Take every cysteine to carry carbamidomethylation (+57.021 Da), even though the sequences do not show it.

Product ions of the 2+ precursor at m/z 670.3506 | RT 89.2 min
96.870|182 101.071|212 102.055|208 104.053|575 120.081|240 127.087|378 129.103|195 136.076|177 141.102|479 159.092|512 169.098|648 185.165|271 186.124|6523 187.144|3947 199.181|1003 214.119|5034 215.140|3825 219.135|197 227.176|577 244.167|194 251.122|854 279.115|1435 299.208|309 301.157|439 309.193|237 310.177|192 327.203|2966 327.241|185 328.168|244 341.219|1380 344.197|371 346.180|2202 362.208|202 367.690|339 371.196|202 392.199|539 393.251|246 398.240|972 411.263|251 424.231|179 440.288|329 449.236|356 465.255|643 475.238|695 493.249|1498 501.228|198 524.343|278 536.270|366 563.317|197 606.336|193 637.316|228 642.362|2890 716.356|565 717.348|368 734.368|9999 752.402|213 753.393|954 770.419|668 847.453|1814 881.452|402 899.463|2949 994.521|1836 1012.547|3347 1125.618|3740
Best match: TLMFIPTSTNSK - 99%
Precursor error: +1.0 ppm
Explained intensity: 42%
Protein: RNA polymerase-associated protein LEO1 (LEO1, P38439)
Residues: 287-298
Taxon: Saccharomyces cerevisiae
Neutral mass: 1338.687 Da
Residues whose order the peaks leave open: T1-L2, T9-K12
What each peak is: 449.236 [y4], 536.270 [y5], 637.316 [y6], 734.368 [y7], 367.690 [y7++], 847.453 [y8], 424.231 [y8++], 994.521 [y9], 215.140 [b2], 346.180 [b3], 493.249 [b4], 606.336 [b5], 129.103 [y1-H2O], 716.356 [y7-H2O], 717.348 [y7-NH3], 328.168 [b3-H2O], 475.238 [b4-H2O], 187.144 [a2], 465.255 [a4], 392.199 [int LMF], 501.228 [int PTSTN], 104.053 [imm. M], 120.081 [imm. F]

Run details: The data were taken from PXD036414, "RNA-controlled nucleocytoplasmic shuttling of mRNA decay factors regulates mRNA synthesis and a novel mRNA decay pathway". The sample was prepared from Saccharomyces cerevisiae. The study asks how nucleocytoplasmic shuttling of the yeast mRNA decay factor Xrn1, imported by the karyopherin Kap120 through two nuclear localization sequences, controls mRNA synthesis and decay. Proteomics runs profile the interactome of FLAG-tagged Xrn1 purified from yeast. Sample details: treatment: anti-FLAG pull-down (bait Xrn1-FLAG); extract: SDS-PAGE in-gel tryptic digest. The protein sample was treated with trypsin for digestion. Precursors were fragmented using HCD; instrument: Q Exactive.